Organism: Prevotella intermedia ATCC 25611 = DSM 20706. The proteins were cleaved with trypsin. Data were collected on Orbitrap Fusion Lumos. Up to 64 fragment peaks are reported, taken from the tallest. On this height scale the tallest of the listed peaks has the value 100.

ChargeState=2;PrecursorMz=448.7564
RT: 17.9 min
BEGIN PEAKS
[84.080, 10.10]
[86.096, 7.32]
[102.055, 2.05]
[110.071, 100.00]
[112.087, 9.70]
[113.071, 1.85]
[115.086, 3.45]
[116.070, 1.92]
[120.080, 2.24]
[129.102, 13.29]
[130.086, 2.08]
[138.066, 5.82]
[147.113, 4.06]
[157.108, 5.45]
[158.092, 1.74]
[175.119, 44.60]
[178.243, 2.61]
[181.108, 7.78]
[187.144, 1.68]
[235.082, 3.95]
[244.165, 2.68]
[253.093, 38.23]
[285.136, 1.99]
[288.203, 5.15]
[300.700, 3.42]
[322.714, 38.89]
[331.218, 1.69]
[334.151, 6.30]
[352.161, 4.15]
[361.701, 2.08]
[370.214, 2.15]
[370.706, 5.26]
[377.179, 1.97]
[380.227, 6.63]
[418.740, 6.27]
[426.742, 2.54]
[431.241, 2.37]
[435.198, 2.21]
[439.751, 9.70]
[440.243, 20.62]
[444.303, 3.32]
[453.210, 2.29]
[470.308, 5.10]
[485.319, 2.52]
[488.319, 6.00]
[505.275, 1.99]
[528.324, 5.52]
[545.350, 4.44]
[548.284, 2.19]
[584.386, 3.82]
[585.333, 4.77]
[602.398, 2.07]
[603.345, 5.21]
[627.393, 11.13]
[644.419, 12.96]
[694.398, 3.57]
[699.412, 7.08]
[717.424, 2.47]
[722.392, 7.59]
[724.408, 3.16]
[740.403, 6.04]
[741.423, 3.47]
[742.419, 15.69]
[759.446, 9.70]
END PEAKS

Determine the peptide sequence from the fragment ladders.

Taking the precursor at m/z 448.7564 with its charge of 2+, we get a neutral mass of 895.498 Da.

y series, C-terminal residue first, counted from water plus a proton (19.018):
y1 175.119: +156.101 = R
y2 331.218: +156.099 = R
y3 444.303: +113.085 = L/I
y4 545.350: +101.047 = T
y5 644.419: +99.069 = V
y6 759.446: +115.027 = D
From the last y ion to the whole peptide (MH+): 137.06 = H

The b ladder begins at 1.007 (a proton) and is read from the N-terminus:
b2 253.093: +252.086 = possibly D + H
b3 352.161: +99.068 = V
b4 453.210: +101.049 = T
b6 722.392: +269.182 = possibly L/I + R
Interval from the last b ion to the full peptide (MH+ less H2O): 156.10 = R

For the matched peptide, HDVTIRR, the calculated mass is 895.499 Da. The masses do not tell L from I, so that choice is not read from the ladders.

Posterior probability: 99%
Peak labels: {"175.119": "y1", "331.218": "y2", "444.303": "y3", "545.350": "y4", "644.419": "y5", "322.714": "y5(2+)", "759.446": "y6", "380.227": "y6(2+)", "253.093": "b2", "352.161": "b3", "453.210": "b4", "722.392": "b6", "361.701": "b6(2+)", "157.108": "y1-H2O", "158.092": "y1-NH3", "528.324": "y4-NH3", "627.393": "y5-NH3", "742.419": "y6-NH3", "235.082": "b2-H2O", "334.151": "b3-H2O", "435.198": "b4-H2O", "548.284": "b5-H2O", "694.398": "a6", "439.751": "precursor-H2O(2+)", "440.243": "precursor-NH3(2+)", "470.308": "internal VTIR", "86.096": "imm L/I", "110.071": "imm H", "112.087": "imm R-NH3"}